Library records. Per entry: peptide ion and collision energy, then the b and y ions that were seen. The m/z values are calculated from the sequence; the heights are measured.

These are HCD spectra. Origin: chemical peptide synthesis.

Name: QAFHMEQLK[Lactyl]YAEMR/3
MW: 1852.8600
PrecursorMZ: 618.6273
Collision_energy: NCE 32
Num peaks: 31
175.119 22 y1
200.103 4 b2
218.105 1 y3++
253.623 1 y4++
306.159 32 y2
335.155 4 y5++
347.171 1 b3
372.660 1 b6++
435.202 25 y3
436.690 5 b7++
484.230 5 b4
491.755 3 y7++
493.232 1 b8++
506.239 47 y4
615.271 4 b5
669.302 100 y5
674.821 2 b10++
710.340 1 b11++
744.313 16 b6
754.355 2 y11++
827.889 1 y12++
840.381 1 b13++
869.419 30 y6
872.372 14 b7
982.503 8 y7
985.456 30 b8
1110.561 1 y8
1185.572 1 b9
1348.635 1 b10
1370.644 1 y10
1507.703 1 y11

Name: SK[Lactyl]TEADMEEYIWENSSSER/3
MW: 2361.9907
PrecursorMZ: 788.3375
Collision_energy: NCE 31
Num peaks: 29
175.119 57 y1
196.100 3 y3++
288.155 17 b2
295.145 1 b5++
304.162 7 y2
340.154 10 y6++
389.203 13 b3
391.194 12 y3
478.226 9 y4
482.700 4 b8++
497.715 2 y8++
518.246 8 b4
565.258 15 y5
589.283 4 b5
679.301 50 y6
704.310 20 b6
764.831 5 y12++
778.335 5 b12++
808.343 39 y7
835.350 5 b7
899.877 7 b14++
964.393 3 b8
994.422 100 y8
1093.435 25 b9
1107.506 19 y9
1256.499 7 b10
1270.570 6 y10
1369.583 2 b11
1399.612 5 y11

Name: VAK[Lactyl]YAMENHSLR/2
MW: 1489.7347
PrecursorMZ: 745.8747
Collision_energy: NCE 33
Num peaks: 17
171.113 7 b2
175.119 48 y1
288.203 3 y2
371.229 51 b3
375.235 9 y3
512.294 11 y4
560.764 5 y9++
605.329 5 b5
626.337 17 y5
660.822 16 y10++
696.340 5 y11++
755.379 22 y6
886.420 44 y7
957.457 76 y8
1120.520 100 y9
1320.636 15 y10
1391.674 4 y11

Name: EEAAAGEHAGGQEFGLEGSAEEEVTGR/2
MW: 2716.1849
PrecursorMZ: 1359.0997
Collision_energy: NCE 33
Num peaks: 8
232.140 71 y2
259.092 43 b2
333.188 88 y3
561.299 81 y5
690.342 60 y6
795.327 77 b8
866.364 100 b9
1034.475 71 y10

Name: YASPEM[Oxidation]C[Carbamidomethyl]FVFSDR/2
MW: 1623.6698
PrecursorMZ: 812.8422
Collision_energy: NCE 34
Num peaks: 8
175.119 98 y1
235.108 78 b2
290.146 15 y2
322.140 13 b3
377.178 42 y3
524.246 100 y4
623.315 49 y5
770.383 56 y6

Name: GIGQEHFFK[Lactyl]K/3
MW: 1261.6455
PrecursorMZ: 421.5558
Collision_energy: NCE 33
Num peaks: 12
147.113 100 y1
171.113 44 b2
228.134 9 b3
347.229 86 y2
356.193 10 b4
389.716 31 y5++
454.237 9 y6++
494.297 61 y3
546.777 63 y8++
641.366 54 y4
778.425 41 y5
907.467 22 y6